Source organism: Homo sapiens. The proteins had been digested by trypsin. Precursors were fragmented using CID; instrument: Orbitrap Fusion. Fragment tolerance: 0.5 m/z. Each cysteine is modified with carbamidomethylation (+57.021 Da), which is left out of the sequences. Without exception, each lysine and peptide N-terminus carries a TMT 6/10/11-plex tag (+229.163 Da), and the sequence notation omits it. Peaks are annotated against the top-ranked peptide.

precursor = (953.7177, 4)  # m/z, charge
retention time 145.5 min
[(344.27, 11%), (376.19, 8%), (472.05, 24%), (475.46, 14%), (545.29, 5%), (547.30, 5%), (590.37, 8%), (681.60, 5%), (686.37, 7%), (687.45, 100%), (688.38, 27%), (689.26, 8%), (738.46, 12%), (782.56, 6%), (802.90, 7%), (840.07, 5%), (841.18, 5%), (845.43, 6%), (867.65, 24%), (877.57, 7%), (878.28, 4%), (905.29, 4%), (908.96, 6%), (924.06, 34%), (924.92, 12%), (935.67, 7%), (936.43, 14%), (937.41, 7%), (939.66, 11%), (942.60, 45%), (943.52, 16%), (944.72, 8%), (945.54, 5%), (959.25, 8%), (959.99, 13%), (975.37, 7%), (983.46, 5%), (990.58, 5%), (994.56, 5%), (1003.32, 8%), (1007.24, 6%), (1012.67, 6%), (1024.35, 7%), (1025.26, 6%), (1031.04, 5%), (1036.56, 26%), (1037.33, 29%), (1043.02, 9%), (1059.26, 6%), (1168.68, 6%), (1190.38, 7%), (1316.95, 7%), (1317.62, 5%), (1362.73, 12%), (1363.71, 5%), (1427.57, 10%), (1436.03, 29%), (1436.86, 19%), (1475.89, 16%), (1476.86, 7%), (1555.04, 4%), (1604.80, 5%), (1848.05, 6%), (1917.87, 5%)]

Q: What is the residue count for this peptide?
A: 30 residues in total.

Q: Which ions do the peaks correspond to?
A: {"344.27": "y4++", "376.19": "y1", "472.05": "y7++", "475.46": "y2", "545.29": "y8++", "547.30": "b3", "590.37": "y3", "687.45": "y4", "688.38": "y4 isotope", "738.46": "b11++", "840.07": "y13++", "845.43": "y6", "867.65": "b13++", "924.06": "b14++", "942.60": "y7", "943.52": "y7 isotope", "983.46": "y16++", "1003.32": "b16++", "1031.04": "y17-H2O++", "1362.73": "y10 or b10", "1436.03": "b23++", "1475.89": "b11 or b24-NH3++", "1604.80": "b12", "1917.87": "b15"}

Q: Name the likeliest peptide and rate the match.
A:
  IGFPETTEEELEEIASENSDCIFPSAPDVK, 99%